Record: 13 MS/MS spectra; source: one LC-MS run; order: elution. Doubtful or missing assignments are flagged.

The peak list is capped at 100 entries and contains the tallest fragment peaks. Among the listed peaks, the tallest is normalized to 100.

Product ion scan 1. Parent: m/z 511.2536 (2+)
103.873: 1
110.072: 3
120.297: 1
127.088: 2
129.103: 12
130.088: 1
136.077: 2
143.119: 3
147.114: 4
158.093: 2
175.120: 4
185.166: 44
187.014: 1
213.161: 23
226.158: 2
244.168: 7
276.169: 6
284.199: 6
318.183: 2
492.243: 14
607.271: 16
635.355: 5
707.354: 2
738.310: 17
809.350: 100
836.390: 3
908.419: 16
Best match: IVAMN[Deamidated]SETR
Est. probability: 0.99
Modifications: deamidation on N5
Error: +1.6 ppm
Observed mass: 1020.493 Da
Fragment annotation:
158.09 y1-NH3
175.12 y1
185.17 a2
213.16 b2
276.17 y2
284.20 b3
492.24 y4
607.27 y5
738.31 y6
809.35 y7
908.42 y8

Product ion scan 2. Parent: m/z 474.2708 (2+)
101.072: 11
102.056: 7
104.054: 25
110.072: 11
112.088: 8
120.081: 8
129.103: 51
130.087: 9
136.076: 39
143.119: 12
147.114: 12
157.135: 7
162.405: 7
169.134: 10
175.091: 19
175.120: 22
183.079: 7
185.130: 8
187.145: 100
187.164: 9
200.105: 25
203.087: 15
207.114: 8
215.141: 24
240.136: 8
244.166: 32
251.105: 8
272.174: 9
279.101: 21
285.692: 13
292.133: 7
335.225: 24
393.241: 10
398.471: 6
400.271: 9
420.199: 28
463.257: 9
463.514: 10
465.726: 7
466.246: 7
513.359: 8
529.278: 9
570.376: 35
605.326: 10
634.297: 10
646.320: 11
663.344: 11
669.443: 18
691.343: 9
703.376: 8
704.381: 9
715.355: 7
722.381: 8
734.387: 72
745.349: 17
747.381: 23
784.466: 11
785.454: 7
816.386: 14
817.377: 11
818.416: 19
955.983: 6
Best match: YDVGLKPR
Est. probability: 0.99
Modifications: none
Error: +3.6 ppm
Observed mass: 946.527 Da
Fragment annotation:
112.09 imm. R-NH3
136.08 imm. Y
175.12 y1
251.11 a2
272.17 y2
279.10 b2
285.69 y5++
335.23 y6++
400.27 y3
513.36 y4
570.38 y5
669.44 y6
784.47 y7

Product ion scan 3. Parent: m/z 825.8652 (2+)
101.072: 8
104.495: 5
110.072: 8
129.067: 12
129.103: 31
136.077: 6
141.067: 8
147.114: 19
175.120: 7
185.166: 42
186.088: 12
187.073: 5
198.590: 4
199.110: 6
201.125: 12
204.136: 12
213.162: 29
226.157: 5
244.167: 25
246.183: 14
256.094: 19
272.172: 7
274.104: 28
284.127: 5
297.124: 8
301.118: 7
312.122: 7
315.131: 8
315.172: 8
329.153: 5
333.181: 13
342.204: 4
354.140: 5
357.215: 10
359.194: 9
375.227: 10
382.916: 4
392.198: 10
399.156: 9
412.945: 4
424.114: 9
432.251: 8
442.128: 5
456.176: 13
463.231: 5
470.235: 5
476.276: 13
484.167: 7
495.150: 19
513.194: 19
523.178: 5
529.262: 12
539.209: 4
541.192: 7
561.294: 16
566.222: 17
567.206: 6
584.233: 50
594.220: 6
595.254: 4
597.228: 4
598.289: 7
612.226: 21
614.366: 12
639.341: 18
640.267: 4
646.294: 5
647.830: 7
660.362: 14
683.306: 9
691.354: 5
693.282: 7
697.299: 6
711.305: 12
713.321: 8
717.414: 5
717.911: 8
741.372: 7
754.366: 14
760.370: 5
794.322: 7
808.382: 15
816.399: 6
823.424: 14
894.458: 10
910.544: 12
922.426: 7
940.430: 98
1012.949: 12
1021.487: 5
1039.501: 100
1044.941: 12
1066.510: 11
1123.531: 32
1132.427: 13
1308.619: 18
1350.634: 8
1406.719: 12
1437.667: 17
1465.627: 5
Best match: AGGDD[Dehydrated]DVVDADYTEVK
Est. probability: 0.40
Other candidates: AGGDDD[Dehydrated]VVDADYTEVK 0.40
Observed mass: 1649.716 Da
Fragment annotation (top candidate):
101.07 a2
129.07 b2
129.10 y1-H2O
136.08 imm. Y
147.11 y1
186.09 b3
246.18 y2
301.12 b4
312.12 internal D[Dehydrated]DV
357.22 y3-H2O
375.23 y3
476.28 y4
495.15 b6-H2O
584.23 a7
594.22 b7-H2O
612.23 b7
639.34 y5
683.31 a8
693.28 b8-H2O
711.31 b8
754.37 y6
808.38 y7-NH3
922.43 y8-H2O
940.43 y8
1021.49 y9-H2O
1039.50 y9
1465.63 y13

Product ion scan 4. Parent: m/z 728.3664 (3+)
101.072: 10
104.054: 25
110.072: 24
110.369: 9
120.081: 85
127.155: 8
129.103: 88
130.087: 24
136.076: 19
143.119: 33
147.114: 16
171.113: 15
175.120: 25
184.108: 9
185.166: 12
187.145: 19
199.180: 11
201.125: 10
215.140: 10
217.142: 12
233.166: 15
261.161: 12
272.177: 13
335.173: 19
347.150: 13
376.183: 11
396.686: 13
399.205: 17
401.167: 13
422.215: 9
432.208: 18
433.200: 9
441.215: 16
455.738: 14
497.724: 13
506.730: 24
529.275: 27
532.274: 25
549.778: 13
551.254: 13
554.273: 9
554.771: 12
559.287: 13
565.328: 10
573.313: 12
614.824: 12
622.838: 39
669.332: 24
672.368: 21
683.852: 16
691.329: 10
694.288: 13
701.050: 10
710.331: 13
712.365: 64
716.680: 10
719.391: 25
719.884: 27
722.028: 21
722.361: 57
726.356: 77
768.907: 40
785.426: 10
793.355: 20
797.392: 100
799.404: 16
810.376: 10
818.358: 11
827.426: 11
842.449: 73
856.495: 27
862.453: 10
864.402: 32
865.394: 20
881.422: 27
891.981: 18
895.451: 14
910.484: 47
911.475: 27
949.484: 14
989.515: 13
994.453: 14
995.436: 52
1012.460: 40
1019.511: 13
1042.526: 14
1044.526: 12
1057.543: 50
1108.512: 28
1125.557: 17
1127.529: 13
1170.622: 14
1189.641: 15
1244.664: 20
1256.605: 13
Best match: QTTQHDVAMIFLAGHGVNDK selected as M+1
Est. probability: 0.99
Modifications: none
Observed mass: 2182.077 Da (M+1 peak)
Fragment annotation:
101.07 a1
104.05 imm. M
110.07 imm. H
120.08 imm. F
129.10 y1-H2O
130.09 y1-NH3
143.12 internal VA-CO
147.11 y1
171.11 internal VA
233.17 internal IF-CO
261.16 internal IF
335.17 y6++
347.15 b6-H2O++
376.18 y3
396.69 b7-H2O++
399.21 y8++
432.21 b8-H2O++
441.22 b8++
455.74 y9++
497.72 b9-H2O++
506.73 b9++
529.28 y10++
532.27 y5
554.27 b10-H2O++
554.77 b10-H2O++ iso1
669.33 y6
694.29 b6-NH3
722.03 precursor-H2O+++
722.36 precursor-NH3+++
726.36 y7
793.36 b7-NH3
797.39 y8
810.38 b7
881.42 b8
895.45 b17-NH3++
910.48 y9
994.45 b9-H2O
995.44 b9-NH3
1012.46 b9
1057.54 y10
1108.51 b10-NH3
1125.56 b10
1170.62 y11

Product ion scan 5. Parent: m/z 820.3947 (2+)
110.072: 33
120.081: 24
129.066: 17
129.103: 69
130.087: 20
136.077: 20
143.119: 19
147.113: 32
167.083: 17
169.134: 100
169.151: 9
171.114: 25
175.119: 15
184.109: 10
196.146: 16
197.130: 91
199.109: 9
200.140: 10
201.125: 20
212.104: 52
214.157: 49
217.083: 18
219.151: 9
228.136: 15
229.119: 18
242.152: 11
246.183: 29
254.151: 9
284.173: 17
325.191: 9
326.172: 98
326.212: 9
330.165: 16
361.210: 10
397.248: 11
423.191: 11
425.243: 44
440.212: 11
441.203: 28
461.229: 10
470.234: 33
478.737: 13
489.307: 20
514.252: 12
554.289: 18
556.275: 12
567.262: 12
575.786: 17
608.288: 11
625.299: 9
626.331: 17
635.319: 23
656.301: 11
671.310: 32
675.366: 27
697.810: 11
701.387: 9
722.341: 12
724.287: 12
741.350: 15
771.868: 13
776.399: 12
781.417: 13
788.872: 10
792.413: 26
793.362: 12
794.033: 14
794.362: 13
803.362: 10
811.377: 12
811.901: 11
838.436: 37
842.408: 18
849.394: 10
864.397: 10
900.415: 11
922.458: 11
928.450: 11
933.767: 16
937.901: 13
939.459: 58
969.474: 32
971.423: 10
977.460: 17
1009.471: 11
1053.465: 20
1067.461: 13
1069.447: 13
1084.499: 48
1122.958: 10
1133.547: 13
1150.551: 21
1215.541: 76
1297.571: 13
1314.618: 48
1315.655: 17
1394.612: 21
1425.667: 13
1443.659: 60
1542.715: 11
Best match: PVEVMDMYGEKDVK
Est. probability: 0.99
Modifications: none
Error: +7.0 ppm
Observed mass: 1638.775 Da
Fragment annotation:
129.10 y1-H2O
130.09 y1-NH3
136.08 imm. Y
147.11 y1
169.13 a2
197.13 b2
201.13 internal VE-CO
229.12 internal VE
246.18 y2
326.17 b3
361.21 y3
397.25 a4
425.24 b4
489.31 y4
556.28 b5
671.31 b6
675.37 y6
697.81 b12++
722.34 y12++
771.87 y13++
811.38 precursor-H2O++
838.44 y7
969.47 y8
1084.50 y9
1215.54 y10
1297.57 y11-NH3
1314.62 y11
1394.61 b12
1425.67 y12-H2O
1443.66 y12
1542.72 y13

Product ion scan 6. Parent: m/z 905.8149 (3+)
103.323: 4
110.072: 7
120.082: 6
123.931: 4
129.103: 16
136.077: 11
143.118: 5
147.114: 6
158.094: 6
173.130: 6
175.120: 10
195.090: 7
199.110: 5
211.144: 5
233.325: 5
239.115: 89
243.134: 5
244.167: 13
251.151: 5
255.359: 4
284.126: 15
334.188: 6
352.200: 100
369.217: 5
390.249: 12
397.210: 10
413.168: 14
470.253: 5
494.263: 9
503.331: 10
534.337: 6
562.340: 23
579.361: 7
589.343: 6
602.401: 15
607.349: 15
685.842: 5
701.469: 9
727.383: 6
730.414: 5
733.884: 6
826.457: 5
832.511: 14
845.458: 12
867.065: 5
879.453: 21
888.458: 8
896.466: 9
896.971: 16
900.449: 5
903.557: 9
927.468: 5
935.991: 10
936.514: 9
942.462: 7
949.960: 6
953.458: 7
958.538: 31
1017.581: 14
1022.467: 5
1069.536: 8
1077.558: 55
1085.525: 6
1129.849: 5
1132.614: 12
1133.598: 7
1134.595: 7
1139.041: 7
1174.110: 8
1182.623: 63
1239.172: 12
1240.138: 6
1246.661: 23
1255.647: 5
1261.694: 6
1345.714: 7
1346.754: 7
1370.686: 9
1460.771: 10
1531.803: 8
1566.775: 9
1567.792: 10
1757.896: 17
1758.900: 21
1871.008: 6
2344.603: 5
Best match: HTIVGLSHILEGLLLQGRAM[Oxidation]FAER with a calcium ion in place of two protons (+37.947 Da) (unlocalised)
Est. probability: 0.40
Observed mass: 2714.423 Da
Fragment annotation:
110.07 imm. H
120.08 imm. F
158.09 y1-NH3
175.12 y1
239.12 b2
251.15 internal HI
334.19 b3-H2O
352.20 b3
730.41 y13-H2O++
845.46 b8
879.45 y15++
927.47 y16-NH3++
935.99 y16++
953.46 y8
958.54 b9
1174.11 y21-NH3++
1182.62 y21++
1239.17 y22++
1460.77 y13-NH3
1757.90 y15
1758.90 y15 iso1

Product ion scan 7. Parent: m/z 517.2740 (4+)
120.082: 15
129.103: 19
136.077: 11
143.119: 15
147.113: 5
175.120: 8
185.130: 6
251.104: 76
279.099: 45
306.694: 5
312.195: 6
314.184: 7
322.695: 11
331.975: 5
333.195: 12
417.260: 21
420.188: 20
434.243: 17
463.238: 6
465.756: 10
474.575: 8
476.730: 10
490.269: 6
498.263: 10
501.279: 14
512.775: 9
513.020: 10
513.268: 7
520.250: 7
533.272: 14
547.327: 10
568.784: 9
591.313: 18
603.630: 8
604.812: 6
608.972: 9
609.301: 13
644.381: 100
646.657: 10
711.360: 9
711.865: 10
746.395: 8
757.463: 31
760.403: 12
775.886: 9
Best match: KIGFEPELLAAVDEVNKR plus a calcium ion in place of two protons (+37.947 Da), site not determined
Est. probability: 0.90
Observed mass: 2065.067 Da
Fragment annotation:
120.08 imm. F
175.12 y1
314.18 y5-H2O++
417.26 y3
420.19 b7++
465.76 y8++
476.73 b8++
501.28 y9++
512.78 precursor-H2O++++
513.02 precursor-NH3++++
513.27 precursor-NH3++++ iso1
533.27 b9++
568.78 b10++
608.97 y16+++
609.30 y16+++ iso1
646.66 y17+++
711.36 b13++
711.87 b13++ iso1
760.40 y6
775.89 b14++

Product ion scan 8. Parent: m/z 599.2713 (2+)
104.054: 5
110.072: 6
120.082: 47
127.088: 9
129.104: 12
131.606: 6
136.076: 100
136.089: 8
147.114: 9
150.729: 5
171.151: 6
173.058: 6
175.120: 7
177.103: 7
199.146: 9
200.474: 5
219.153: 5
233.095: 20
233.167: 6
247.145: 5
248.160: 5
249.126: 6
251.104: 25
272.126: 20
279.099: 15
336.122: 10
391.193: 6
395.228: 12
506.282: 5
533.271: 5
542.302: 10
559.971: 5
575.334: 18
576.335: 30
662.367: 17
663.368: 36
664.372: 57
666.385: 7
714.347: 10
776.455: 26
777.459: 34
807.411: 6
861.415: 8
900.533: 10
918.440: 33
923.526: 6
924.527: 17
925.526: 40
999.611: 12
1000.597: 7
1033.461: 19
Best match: YDGFDGFFTK selected as M+1
Est. probability: 0.99
Modifications: none
Observed mass: 1196.528 Da (M+1 peak)
Fragment annotation:
120.08 imm. F
129.10 y1-H2O
136.08 imm. Y
147.11 y1
248.16 y2
251.10 a2
279.10 b2
336.12 b3
395.23 y3
542.30 y4
714.35 y6
861.42 y7
918.44 y8
1033.46 y9

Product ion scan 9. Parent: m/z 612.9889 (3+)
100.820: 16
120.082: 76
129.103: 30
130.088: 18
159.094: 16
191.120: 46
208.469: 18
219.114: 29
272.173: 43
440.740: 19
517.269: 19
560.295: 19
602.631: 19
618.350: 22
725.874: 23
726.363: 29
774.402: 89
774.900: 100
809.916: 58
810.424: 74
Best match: AFAPSMLVLQDALGEPR, carrying a sodium ion in place of a proton (+21.982 Da) at an undetermined site
Est. probability: 0.30
Other candidates: KTAAEYLESMRGLNPR selected as M+1 0.15
Observed mass: 1835.945 Da
Fragment annotation (top candidate):
120.08 imm. F
191.12 a2
219.11 b2
272.17 y2
560.30 y10++
725.87 y13++
774.40 y14++
774.90 y14++ iso1
809.92 y15++
810.42 y15++ iso1

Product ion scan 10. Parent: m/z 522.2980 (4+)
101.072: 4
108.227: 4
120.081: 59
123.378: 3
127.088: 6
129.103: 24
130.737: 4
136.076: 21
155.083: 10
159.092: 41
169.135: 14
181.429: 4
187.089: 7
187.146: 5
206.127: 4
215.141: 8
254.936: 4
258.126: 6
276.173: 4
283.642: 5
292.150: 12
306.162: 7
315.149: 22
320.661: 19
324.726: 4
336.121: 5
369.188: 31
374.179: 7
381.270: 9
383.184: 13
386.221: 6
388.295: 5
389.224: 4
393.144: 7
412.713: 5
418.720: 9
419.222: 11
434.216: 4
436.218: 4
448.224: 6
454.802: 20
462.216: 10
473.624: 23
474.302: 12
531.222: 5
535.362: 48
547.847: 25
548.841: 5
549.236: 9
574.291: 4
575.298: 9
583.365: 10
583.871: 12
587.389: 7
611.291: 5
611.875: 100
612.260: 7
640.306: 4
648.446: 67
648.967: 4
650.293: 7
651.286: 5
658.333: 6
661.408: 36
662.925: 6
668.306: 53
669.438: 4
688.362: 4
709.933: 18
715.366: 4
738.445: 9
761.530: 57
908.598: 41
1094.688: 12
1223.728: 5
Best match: FKDGYGPVGAWFLLFK[Trimethyl]AK
Est. probability: 0.85
Modifications: trimethylation on K16
Error: +8.5 ppm
Observed mass: 2085.163 Da
Fragment annotation:
120.08 imm. F
127.09 internal GP-CO
129.10 y1-H2O
136.08 imm. Y
155.08 internal GP
159.09 imm. W
258.13 internal AW
276.17 b2
315.15 internal GAW
324.73 y5++
336.12 internal DGY
374.18 b7-H2O++
381.27 y6++
383.18 b7++
388.30 y3
393.14 internal DGYG
448.22 b4
454.80 y7++
462.22 internal GAWF
473.62 y12+++
535.36 y4
547.85 y8++
583.37 y9++
583.87 y9++ iso1
611.29 b5
611.88 y10++
648.45 y5
650.29 b6-H2O
651.29 b6-NH3
658.33 internal PVGAWF
661.41 y11++
668.31 b6
709.93 y12++
738.45 y13++
761.53 y6
908.60 y7
1094.69 y8

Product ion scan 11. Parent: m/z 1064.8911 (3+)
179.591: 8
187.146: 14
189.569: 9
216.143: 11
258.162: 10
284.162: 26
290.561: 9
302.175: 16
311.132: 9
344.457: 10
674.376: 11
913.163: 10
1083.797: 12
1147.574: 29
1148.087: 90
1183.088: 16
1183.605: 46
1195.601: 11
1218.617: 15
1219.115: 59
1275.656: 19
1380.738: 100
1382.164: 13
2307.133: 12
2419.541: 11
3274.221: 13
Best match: TLSMPILAAPMTGVLYNMGGRLPEN[Deamidated]EFIR
Est. probability: 0.25
Other candidates: TLSMPILAAPMTGVLYN[Deamidated]MGGRLPENEFIR 0.25
Observed mass: 3191.651 Da
Fragment annotation (top candidate):
187.15 a2
284.16 b3-H2O
302.18 b3
1148.09 y20++
1183.61 y21++
1219.12 y22++
1275.66 y23++
1380.74 y25++

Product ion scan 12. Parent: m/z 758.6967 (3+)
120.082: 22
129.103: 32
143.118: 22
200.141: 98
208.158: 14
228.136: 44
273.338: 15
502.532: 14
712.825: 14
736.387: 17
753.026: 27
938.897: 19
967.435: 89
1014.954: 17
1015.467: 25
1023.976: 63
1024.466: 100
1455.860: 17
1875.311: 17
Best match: NLLGGNLFEALEDNPMLGYR with a calcium ion in place of two protons (+37.947 Da) (unlocalised)
Est. probability: 0.40
Observed mass: 2273.068 Da
Fragment annotation:
120.08 imm. F
200.14 a2
228.14 b2
736.39 y6
753.03 precursor-NH3+++
967.44 y17++
1015.47 y18-NH3++
1023.98 y18++

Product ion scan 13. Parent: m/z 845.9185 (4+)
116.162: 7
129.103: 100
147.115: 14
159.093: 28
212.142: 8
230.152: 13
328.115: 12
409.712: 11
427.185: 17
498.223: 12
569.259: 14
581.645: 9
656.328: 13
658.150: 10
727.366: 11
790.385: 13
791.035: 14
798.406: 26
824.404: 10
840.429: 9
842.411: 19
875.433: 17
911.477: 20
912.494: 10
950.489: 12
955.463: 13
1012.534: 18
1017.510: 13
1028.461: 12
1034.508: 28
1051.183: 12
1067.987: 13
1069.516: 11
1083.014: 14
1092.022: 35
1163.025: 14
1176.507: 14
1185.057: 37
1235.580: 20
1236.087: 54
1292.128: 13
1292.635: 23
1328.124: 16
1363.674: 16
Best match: no reliable match
Observed mass: 3379.645 Da

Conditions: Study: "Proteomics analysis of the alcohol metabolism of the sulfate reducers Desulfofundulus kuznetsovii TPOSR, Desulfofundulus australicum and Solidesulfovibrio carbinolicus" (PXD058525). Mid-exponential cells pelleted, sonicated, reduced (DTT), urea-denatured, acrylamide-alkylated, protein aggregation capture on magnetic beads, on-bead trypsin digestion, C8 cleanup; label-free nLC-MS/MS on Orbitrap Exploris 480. The protease here was trypsin. Fragmentation was carried out by HCD, with Orbitrap Exploris 480 as the instrument.